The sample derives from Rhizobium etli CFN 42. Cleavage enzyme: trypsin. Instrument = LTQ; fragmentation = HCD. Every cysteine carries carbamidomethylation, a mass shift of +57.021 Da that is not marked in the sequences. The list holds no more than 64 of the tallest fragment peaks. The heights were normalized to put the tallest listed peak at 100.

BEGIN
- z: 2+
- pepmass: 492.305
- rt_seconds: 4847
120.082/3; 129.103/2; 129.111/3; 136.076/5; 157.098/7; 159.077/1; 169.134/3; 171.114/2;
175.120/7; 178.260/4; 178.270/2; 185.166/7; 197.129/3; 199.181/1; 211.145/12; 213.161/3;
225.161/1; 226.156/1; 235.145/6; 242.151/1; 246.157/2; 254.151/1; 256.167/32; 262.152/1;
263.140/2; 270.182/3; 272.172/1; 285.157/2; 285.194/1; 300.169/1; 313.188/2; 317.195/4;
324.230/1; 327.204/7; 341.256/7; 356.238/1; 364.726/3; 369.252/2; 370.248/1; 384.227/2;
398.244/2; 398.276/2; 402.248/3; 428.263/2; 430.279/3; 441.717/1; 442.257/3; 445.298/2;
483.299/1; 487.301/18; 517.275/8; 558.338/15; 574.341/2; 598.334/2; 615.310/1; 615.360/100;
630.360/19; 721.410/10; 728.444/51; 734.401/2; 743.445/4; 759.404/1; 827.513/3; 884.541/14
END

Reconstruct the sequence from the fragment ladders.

With m/z 492.305 and charge 2+, the precursor has a neutral mass of 982.595 Da.

The y series is read from the C-terminus and starts from water plus a proton (19.018):
y1 175.120: +156.102 = R
y2 246.157: +71.037 = A
y3 317.195: +71.038 = A
y4 430.279: +113.084 = L/I
y5 487.301: +57.022 = G
y6 558.338: +71.037 = A
y7 615.360: +57.022 = G
y8 728.444: +113.084 = L/I
y9 827.513: +99.069 = V
y10 884.541: +57.028 = G
What is left from the last y ion to MH+: 99.06 = V

b series, read from the N-terminus, beginning at a proton (1.007):
b? 157.098: +156.091 = a gap (could be R, or G + V, in either order)
b? 256.167: +99.069 = V
b? 369.252: +113.085 = L/I

The matched peptide reads VGVIGAGIAAR and has a calculated mass of 982.592 Da. Note that the steps do not separate L from I.

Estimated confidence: very high
Identified fragments:
y7	615.36
y8	728.44
b3	256.17
y5	487.30
y6	558.34
y10	884.54
int(VI-CO)	185.17
a4	341.26
b2	157.10
y1	175.12
int(GVIG)	327.20
y3	317.20
y9	827.51
y8 2+	364.73
int(GVI)	270.18
int(VI)	213.16
y4	430.28
a2	129.10
int(AGIA)	313.19
int(IG)	171.11
b4	369.25
y2	246.16
y7-NH3	598.33
y3-NH3	300.17
parent-H2O 2+	483.30
int(IGA)	242.15